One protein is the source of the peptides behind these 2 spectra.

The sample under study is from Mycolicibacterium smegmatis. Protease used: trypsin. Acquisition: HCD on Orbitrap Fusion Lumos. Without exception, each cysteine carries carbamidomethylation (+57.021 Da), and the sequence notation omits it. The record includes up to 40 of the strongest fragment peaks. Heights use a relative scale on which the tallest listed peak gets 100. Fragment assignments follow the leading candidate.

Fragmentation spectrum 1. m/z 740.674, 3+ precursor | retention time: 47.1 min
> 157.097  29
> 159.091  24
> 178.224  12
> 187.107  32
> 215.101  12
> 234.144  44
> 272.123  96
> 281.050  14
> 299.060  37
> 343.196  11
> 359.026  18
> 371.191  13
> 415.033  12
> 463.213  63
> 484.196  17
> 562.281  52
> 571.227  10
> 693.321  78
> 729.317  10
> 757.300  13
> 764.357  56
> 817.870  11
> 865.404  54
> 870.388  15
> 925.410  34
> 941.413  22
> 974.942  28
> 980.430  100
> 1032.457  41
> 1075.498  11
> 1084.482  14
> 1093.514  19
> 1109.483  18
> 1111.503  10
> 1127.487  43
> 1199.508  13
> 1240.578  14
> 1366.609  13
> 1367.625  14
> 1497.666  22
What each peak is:
* 157.10 = b2
* 159.09 = imm. W
* 187.11 = internal-VD-CO
* 215.10 = internal-VD
* 234.14 = y2
* 272.12 = b3
* 343.20 = a4
* 371.19 = b4
* 463.21 = y4
* 562.28 = y5
* 693.32 = y6
* 764.36 = y7
* 817.87 = y14++
* 865.40 = y8
* 870.39 = b17-H2O++
* 925.41 = y17++
* 941.41 = b10
* 974.94 = y18++
* 980.43 = y9
* 1032.46 = y19++
* 1075.50 = y10-H2O
* 1093.51 = y10
* 1109.48 = b11-H2O
* 1127.49 = b11
* 1240.58 = b12
* 1497.67 = y13
Proposed sequence: GVDVGSAHMSWIDTAMVNDSK
Estimated probability: 0.99

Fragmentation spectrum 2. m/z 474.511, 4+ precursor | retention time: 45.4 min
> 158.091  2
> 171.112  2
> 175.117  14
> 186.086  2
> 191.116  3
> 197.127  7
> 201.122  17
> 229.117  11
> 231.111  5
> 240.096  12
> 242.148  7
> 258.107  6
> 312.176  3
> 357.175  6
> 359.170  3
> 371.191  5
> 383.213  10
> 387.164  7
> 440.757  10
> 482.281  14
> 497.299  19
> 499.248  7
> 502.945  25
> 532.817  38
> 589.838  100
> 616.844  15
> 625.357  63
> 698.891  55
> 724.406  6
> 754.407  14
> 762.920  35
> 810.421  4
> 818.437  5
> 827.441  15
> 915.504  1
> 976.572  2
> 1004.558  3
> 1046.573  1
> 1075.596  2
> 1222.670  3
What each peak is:
* 158.09 = y1-NH3
* 171.11 = internal-AV
* 175.12 = y1
* 186.09 = internal-AN
* 201.12 = internal-VE-CO
* 229.12 = internal-VE
* 240.10 = internal-EQ-H2O
* 242.15 = b3
* 258.11 = internal-EQ
* 312.18 = y2
* 357.18 = internal-VEQ
* 371.19 = b4
* 383.21 = y3
* 440.76 = y7++
* 482.28 = y4
* 497.30 = y8++
* 499.25 = b5
* 532.82 = y9++
* 589.84 = y10++
* 616.84 = y11-NH3++
* 625.36 = y11++
* 698.89 = y12++
* 724.41 = y6
* 754.41 = y13-NH3++
* 762.92 = y13++
* 818.44 = y14-H2O++
* 827.44 = y14++
* 976.57 = y8-NH3
Proposed sequence: AAVEQFANALRLEVAHR
Estimated probability: 0.99

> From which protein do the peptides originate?
Short-chain dehydrogenase/reductase SDR (MSMEI_4090, I7FPA9).

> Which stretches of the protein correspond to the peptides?
AAVEQFANALRLEVAHR (160-176), GVDVGSAHMSWIDTAMVNDSK (177-197).

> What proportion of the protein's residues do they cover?
Coverage = 38/295 residues = 13%.